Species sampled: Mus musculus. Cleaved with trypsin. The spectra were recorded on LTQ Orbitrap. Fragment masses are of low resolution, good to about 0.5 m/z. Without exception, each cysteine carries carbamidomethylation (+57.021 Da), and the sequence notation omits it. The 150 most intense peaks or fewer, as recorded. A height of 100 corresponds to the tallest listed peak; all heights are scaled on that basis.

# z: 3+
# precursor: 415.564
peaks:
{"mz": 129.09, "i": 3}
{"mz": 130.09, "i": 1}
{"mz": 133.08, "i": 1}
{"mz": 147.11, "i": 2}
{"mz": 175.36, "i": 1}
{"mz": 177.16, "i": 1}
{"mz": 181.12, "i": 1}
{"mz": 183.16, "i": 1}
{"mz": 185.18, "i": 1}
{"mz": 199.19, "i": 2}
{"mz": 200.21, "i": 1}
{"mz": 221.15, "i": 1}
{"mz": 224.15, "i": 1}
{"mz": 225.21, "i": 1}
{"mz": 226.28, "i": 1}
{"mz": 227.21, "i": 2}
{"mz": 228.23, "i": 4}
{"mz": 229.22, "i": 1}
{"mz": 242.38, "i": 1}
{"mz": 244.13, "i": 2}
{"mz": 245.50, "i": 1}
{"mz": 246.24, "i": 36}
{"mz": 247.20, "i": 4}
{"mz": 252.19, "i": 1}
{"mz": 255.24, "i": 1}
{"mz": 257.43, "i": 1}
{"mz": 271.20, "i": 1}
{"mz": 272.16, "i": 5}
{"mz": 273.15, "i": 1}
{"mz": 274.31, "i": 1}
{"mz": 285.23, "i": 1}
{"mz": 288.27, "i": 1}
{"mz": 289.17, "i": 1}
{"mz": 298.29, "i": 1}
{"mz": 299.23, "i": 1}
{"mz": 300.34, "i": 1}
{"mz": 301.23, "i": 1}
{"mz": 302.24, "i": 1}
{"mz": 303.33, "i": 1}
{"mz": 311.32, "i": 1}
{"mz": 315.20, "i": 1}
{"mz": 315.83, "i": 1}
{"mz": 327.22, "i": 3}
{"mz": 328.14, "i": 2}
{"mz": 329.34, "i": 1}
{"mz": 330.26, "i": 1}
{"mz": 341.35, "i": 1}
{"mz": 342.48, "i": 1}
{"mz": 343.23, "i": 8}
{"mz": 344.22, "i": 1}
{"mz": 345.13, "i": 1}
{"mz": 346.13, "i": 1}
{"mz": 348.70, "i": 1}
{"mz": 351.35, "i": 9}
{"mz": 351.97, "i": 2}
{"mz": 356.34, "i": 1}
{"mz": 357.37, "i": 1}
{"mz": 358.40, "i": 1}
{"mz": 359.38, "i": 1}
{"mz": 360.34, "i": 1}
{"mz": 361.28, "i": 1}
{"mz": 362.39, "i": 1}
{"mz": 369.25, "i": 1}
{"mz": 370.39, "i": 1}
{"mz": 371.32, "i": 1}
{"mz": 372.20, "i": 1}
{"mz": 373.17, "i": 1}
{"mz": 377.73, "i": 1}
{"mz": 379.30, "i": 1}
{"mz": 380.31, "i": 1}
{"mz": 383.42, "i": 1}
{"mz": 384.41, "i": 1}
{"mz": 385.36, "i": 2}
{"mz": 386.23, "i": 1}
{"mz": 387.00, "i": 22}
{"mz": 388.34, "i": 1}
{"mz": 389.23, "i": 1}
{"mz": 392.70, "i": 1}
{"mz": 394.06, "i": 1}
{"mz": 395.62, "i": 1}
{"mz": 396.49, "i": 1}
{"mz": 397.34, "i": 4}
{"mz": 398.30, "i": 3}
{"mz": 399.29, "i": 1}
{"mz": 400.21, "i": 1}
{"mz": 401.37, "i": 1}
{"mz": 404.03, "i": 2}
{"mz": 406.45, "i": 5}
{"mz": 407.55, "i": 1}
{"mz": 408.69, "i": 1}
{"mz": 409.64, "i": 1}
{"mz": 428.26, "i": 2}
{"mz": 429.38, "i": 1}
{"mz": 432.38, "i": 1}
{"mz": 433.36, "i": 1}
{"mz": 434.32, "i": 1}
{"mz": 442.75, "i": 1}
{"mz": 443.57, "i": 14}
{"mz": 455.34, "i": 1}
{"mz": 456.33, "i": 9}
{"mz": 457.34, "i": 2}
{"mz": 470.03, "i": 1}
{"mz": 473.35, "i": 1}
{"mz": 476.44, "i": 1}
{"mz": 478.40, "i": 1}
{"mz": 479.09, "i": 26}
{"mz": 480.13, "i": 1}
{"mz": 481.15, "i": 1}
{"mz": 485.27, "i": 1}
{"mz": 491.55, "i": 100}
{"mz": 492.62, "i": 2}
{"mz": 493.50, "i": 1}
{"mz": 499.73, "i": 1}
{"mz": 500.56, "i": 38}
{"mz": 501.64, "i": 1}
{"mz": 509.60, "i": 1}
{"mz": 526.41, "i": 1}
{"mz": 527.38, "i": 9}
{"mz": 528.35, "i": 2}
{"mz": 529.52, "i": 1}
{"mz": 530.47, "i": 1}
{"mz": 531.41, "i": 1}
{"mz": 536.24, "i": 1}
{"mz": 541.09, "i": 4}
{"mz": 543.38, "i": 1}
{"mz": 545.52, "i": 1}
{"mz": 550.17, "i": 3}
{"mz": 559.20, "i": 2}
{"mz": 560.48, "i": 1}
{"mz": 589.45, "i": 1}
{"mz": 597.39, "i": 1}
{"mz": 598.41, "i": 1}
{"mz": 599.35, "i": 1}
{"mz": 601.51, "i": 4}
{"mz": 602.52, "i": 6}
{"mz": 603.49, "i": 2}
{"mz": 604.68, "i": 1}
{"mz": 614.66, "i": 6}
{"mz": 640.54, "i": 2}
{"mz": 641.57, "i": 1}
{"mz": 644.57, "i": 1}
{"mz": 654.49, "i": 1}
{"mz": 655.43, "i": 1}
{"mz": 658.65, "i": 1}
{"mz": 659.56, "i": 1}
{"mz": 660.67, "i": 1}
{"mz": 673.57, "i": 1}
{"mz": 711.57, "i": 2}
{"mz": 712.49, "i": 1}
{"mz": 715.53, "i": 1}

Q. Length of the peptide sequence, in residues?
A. A total of 11 residues.

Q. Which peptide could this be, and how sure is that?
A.
1. QCALAALRDVK | confident

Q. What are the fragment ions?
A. 491.55 is b9-18^2 | 500.56 is b9^2 | 246.24 is y2 | 479.09 is y9^2 | 387.00 is y7^2 | 443.57 is y8^2 | 351.35 is y6^2 | 456.33 is b4-17 | 272.16 is b2-17 | 129.09 is y1-18 | 457.34 is b4-17+i

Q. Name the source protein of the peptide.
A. 6-phosphofructo-2-kinase/fructose-2, 6-biphosphatase 3 splice variant 2 (Pfkfb3, A7UAK5), residues 101 to 111.

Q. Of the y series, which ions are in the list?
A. y2, y6, y7, y8 and y9.

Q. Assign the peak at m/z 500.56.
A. m/z 500.56 is identified as b9^2, representing the first 9 residues (QCALAALRD), charge 2+.

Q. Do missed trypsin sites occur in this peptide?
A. Yes: after R8 (1 in all).